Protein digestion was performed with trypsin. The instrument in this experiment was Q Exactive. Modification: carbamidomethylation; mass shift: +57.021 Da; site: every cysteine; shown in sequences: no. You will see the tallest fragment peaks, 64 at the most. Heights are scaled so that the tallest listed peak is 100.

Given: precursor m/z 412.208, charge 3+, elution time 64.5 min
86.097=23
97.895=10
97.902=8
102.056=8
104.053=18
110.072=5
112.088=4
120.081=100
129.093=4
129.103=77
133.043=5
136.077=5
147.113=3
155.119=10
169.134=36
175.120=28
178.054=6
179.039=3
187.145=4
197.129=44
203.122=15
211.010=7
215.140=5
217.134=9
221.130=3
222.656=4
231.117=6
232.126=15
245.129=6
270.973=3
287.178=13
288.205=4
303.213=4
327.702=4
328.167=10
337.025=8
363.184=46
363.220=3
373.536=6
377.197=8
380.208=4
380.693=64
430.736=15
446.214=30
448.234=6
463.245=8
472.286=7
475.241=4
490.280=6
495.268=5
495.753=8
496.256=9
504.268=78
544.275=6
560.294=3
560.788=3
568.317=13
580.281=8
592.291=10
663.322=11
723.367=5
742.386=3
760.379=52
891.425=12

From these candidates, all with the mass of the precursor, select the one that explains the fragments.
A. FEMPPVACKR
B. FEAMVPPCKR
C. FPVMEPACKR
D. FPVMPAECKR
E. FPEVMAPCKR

D, i.e. FPVMPAECKR. Matches among the b and y ions: 5 for A, 6 for B, 12 for C, 14 for D and 8 for E.

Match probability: 99%
Fragment annotation: 120.08 immonium F, 380.69 y6^2, 760.38 y6, 363.18 y9^3, 197.13 PV internal, 169.13 PV-28 internal, 446.21 y7^2, 175.12 y1, 104.05 immonium M, 232.13 y3^2, 203.12 VM-28 internal, 891.43 y7, 663.32 y5, 592.29 y4, 217.13 a2, 496.26 y8^2 M+1, 463.25 y3, 495.75 y8^2, 102.06 immonium E, 231.12 VM internal, 245.13 b2, 544.28 y9^2, 133.04 immonium C(cam), 303.21 y2, 112.09 immonium R-17, 475.24 b4